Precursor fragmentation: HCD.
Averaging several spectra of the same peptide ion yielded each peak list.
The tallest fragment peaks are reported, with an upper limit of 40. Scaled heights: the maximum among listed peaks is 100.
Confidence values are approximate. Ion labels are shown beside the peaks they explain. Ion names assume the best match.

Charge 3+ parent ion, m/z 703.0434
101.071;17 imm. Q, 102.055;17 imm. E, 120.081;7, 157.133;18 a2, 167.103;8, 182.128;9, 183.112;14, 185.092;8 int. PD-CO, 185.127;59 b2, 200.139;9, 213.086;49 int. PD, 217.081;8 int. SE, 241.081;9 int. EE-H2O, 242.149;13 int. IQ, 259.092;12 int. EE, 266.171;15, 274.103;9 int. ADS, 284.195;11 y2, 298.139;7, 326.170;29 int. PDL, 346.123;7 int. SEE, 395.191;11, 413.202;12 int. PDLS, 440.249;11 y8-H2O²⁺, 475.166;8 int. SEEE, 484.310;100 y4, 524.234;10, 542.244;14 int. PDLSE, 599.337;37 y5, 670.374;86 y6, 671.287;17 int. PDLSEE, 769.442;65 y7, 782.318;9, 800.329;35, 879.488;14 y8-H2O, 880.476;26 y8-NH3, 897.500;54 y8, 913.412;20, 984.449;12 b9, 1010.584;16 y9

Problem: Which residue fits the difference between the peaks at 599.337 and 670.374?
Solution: The spacing comes out at 71.037. That corresponds to alanine (A), residue mass 71.037.

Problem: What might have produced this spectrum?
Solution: IAPDLSEEELIQVADSLVR(+10.01)
How sure: near certain